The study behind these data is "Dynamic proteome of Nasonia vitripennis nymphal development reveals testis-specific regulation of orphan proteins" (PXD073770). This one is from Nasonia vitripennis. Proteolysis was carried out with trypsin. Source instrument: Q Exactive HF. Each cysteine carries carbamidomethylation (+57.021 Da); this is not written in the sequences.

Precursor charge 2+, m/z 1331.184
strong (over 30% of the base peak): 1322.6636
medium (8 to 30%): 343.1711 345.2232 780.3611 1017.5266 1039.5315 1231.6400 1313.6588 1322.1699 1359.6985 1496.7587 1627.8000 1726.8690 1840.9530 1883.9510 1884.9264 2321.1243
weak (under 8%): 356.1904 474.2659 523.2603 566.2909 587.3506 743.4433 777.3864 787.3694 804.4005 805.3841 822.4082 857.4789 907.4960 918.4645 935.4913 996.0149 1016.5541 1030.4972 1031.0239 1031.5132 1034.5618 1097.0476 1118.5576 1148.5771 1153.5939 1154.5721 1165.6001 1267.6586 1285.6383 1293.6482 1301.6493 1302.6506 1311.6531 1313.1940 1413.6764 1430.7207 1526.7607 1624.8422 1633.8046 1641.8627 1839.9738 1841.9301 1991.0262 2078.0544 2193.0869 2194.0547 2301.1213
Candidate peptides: unidentified
Measured neutral mass: 2660.353 Da